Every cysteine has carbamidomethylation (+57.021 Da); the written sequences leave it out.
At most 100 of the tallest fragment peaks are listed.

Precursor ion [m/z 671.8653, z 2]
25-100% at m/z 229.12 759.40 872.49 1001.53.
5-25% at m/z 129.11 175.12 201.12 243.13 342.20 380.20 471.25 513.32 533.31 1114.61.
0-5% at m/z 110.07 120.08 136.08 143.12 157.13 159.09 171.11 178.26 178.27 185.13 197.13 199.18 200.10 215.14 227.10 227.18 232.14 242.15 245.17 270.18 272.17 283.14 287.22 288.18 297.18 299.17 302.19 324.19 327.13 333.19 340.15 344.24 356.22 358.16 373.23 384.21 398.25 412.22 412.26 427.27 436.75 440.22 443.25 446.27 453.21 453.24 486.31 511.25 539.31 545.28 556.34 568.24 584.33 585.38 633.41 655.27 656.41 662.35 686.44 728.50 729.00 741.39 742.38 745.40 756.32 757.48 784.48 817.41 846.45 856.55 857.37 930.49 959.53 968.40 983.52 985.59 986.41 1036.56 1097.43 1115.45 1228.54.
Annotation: [(759.40, "y7"), (1001.53, "y9"), (872.49, "y8"), (229.12, "b2"), (201.12, "a2"), (243.13, "int LE"), (471.25, "b4"), (342.20, "b3"), (175.12, "y1"), (1114.61, "y10"), (380.20, "y7²⁺"), (533.31, "y5"), (356.22, "int LLE"), (215.14, "int IT"), (443.25, "a4"), (983.52, "y9-H2O"), (333.19, "y3"), (436.75, "y8²⁺"), (662.35, "y6"), (584.33, "b5"), (742.38, "y7-NH3"), (227.18, "int LL"), (197.13, "int IT-H2O"), (324.19, "b3-H2O"), (556.34, "a5"), (199.18, "int LL-CO"), (741.39, "y7-H2O"), (232.14, "y2"), (446.27, "y4"), (227.10, "int PE"), (453.24, "b4-H2O")]
Likeliest peptide: DLLELPESITGR, almost certain, 99%
Calculated monoisotopic mass: 1341.7140 Da
Mass error: +1.5 ppm
Explained intensity: 68%
Protein: Multidrug ABC transporter, ATP-binding and permease protein (RHE_PE00035, Q2K030)
Protein positions: 433-444
Species: Rhizobium etli

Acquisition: This sample is of Rhizobium etli CFN 42 origin. Comparative proteomics of Rhizobium etli CFN42 grown free-living for 6 h in ammonium-succinate minimal medium versus bacteroids isolated from Phaseolus vulgaris nodules at 18 days post-inoculation. Protein profiles were used to identify condition-specific isoenzymes and to infer transcriptional regulatory networks for each state. The proteins were cleaved with trypsin. Fragmentation was carried out by HCD, with LTQ as the instrument.